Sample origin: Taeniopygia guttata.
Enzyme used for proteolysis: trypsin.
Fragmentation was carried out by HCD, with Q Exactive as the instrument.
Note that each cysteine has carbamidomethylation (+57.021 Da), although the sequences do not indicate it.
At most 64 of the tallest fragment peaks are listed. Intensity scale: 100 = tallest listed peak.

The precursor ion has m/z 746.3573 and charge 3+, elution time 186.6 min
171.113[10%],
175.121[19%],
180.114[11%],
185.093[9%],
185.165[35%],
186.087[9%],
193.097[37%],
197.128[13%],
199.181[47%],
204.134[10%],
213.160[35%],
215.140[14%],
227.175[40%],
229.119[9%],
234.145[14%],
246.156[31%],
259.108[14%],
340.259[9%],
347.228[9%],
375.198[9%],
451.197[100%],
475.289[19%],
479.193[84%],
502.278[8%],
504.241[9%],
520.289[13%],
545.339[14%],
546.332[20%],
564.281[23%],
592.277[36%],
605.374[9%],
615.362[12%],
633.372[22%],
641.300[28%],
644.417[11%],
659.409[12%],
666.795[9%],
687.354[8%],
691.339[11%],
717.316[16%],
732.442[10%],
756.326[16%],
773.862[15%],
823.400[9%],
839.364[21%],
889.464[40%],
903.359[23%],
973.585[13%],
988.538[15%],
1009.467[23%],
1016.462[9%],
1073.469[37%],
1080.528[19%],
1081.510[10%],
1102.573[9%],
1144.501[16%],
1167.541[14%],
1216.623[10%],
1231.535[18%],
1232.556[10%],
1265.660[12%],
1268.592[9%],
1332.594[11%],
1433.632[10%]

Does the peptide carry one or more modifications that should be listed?
Yes, this peptide has cyclisation to pyroglutamate on the N-terminus and oxidation on M14.

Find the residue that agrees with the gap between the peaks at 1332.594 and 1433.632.
Measured gap 101.038 versus residue mass 101.048: a match to threonine (T).

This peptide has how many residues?
20 residues long.

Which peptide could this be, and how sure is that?
(pyro)-QFGYIVLTTSAGIM(ox)DHEEAR
Est. probability: 99%

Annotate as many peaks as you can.
a4+ 451.197 | b4+ 479.193 | y9+ 1073.469 | b5+ 592.277 | y2+ 246.156 | y5+ 641.300 | a5+ 564.281 | y9-CH4SO+ 1009.467 | y7+ 903.359 | y7-CH4SO+ 839.364 | y1+ 175.121 | y11+ 1231.535 | y10+ 1144.501 | y6+ 756.326 | y13++ 717.316 | y14++ 773.862 | y11-CH4SO+ 1167.541 | b2+ 259.108 | y12+ 1332.594 | b6+ 691.339 | y13+ 1433.632 | y12++ 666.795 | y12-CH4SO+ 1268.592 | y15++ 823.400 | y3+ 375.198 | y4+ 504.241

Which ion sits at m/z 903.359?
m/z 903.359, ion y7+, the last 7 residues (MDHEEAR), charge 1+.